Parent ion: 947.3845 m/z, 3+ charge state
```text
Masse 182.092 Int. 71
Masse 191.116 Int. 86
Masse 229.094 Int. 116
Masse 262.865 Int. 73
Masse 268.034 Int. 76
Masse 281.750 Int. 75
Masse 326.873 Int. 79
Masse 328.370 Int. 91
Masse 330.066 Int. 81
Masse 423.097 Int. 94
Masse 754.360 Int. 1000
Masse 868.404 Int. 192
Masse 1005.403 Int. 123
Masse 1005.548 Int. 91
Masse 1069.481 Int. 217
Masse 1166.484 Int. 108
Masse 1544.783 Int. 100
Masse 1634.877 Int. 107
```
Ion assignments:
mz,ion
229.094,b2
754.360,y7
868.404,y8
1069.481,y10
1166.484,y11-NH3
Candidate sequences:
1. NNSGYYHNSYDNNNNSNNPGSNSHR (uncertain, 60%)
Measured neutral mass: 2839.132 Da

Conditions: Sample from Saccharomyces cerevisiae. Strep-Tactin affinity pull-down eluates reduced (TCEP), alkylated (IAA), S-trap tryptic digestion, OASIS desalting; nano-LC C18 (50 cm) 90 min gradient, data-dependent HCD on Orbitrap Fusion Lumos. The sample: material: affinity pull-down eluate. Enzyme used for proteolysis: trypsin. Note that the instrument was Orbitrap Fusion Lumos. Charge deconvolution was applied to those fragments whose charge was readable.